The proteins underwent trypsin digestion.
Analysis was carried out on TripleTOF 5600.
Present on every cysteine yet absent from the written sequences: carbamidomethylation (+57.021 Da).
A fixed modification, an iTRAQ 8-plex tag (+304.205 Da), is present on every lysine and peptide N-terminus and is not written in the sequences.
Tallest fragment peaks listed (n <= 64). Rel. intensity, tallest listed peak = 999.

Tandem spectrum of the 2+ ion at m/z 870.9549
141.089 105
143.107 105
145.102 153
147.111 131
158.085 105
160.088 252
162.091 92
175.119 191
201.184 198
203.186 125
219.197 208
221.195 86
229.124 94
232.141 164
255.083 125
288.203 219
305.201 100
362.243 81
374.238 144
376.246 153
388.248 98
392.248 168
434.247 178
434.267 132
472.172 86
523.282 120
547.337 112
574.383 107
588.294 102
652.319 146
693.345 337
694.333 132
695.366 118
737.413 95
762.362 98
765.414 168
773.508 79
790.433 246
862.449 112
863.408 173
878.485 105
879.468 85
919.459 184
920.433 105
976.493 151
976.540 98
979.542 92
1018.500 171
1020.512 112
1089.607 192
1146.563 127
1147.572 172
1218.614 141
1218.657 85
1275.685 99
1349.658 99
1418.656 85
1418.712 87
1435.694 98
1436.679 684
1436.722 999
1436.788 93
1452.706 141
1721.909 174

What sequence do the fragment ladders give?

Since the precursor at m/z 870.9549 has charge 2+, its neutral mass is 1739.895 Da.

In the y series, reading runs from the C-terminus and begins at water plus a proton (19.018):
y1 175.119: +156.101 = R
y2 232.141: +57.022 = G
y(n) 588.294: +356.153 = a stretch that the mass alone does not identify
y(n) 762.362: +174.068 = a mass that would fit S + S
y(n) 863.408: +101.046 = T
y(n) 976.493: +113.085 = L/I
y(n) 1218.614: +242.121 = maybe E + L/I, or N + Q; order not shown
y(n) 1349.658: +131.044 = M
From the last y ion to the intact peptide (MH+): 391.24 = S with the terminal +304.21

The b-ion series, read from the N-terminus, with a start of 1.007 (one proton):
b1 392.248: +391.241 = S with the terminal +304.21
b2 523.282: +131.034 = M
b3 652.319: +129.037 = E
b4 765.414: +113.095 = L/I
b5 878.485: +113.071 = L/I
b6 979.542: +101.057 = T

Partial sequence: SMELLT{174.068}{356.153}GR. Read L as L or I.

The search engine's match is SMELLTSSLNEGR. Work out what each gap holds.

- SS: calculated 174.064, observed 174.068
- LNE: calculated 356.170, observed 356.153
The peptide's calculated mass is 1739.903 Da.

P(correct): 99%
Fragment assignments:
y10 1089.607
y1 175.119
y8 863.408
b1 392.248
b4 765.414
y2 232.141
y9 976.493
b3 652.319
y11 1218.614
b2 523.282
prec-NH3++ 862.449
b5 878.485
y5 588.294
y12 1349.658
y7 762.362
a4 737.413
b6 979.542